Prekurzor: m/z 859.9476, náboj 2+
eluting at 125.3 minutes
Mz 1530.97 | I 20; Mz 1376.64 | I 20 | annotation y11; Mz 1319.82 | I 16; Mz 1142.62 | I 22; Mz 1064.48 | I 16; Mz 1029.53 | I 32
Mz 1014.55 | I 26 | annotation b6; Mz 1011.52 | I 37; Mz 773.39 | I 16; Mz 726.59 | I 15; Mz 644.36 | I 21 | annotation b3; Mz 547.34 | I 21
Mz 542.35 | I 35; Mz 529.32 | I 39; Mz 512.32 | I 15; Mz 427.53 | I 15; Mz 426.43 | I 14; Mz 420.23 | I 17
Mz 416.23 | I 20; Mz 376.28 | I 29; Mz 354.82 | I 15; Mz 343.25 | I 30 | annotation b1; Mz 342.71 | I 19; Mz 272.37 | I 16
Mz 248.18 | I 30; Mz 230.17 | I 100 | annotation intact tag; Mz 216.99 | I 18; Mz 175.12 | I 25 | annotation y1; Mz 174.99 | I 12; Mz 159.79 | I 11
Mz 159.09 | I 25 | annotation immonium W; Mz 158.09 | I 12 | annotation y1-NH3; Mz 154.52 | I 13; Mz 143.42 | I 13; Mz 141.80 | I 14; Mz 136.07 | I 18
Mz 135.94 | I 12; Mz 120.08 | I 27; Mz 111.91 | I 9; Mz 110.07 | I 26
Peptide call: (+229.16)-LWDELQATTQER
Reliability: probable
Elemental formula: C72[13C]4H120N19[15N]O25
Share of listed intensity explained: 29%
Bonds covered: 4 of 11
Protein: Spectrin beta chain (SPTB, A0ABI8ABE0)
Residues: 1360-1371
Protein's organism: Felis catus
Order not shown by the fragments: W2-D3, E4-Q6, A7-E11

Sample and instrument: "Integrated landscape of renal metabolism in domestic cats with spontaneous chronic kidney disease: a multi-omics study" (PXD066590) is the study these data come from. Source organism: Felis catus. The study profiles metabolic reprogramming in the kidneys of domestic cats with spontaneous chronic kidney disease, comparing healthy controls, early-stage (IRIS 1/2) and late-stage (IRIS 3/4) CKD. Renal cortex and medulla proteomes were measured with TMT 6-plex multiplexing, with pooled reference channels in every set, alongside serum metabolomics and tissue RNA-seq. The sample: material: kidney cortex. Peptides were generated by digestion with trypsin. The instrument was Orbitrap Fusion Lumos.